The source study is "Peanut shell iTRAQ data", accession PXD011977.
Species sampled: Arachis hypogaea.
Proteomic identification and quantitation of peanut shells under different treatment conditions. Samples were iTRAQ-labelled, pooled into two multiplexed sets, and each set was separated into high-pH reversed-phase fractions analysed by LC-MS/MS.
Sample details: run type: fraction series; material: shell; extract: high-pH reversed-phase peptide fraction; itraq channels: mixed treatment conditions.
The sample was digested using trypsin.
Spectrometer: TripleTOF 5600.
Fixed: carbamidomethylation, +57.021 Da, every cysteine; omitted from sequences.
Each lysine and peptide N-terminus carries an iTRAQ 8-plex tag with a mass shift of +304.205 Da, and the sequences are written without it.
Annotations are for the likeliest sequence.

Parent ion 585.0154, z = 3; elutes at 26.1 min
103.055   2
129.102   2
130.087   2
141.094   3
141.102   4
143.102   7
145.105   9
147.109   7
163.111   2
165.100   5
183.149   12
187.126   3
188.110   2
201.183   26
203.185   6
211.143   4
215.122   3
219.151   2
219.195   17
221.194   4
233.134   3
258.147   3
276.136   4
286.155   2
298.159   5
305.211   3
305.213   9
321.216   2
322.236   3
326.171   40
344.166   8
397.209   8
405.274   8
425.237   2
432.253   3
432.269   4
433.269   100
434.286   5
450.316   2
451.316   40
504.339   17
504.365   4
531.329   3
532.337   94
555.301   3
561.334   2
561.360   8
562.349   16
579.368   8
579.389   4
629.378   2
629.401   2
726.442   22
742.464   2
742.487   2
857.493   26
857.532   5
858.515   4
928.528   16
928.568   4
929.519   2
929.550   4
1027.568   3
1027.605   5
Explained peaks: 451.316 -> y1, 579.368 -> y2, 726.442 -> y3, 433.269 -> b1, 532.337 -> b2, 629.401 -> b3, 742.487 -> b4, 857.493 -> b5, 928.528 -> b6, 1027.605 -> b7, 434.286 -> y1-NH3, 561.360 -> y2-H2O, 562.349 -> y2-NH3, 405.274 -> a1, 504.339 -> a2, 183.149 -> internal PI-CO, 211.143 -> internal PI, 326.171 -> internal PID, 397.209 -> internal PIDA, 425.237 -> internal VPID, 305.211 -> intact tag
Assignment: QVPIDAVFQK (confidence 0.99)
PTMs: only the fixed ones
Molecular formula: C67[13C]14H133N19[15N]2O21
Error: -8.6 ppm
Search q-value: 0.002
Observed mass: 1752.024 Da
Residues whose order the peaks leave open: none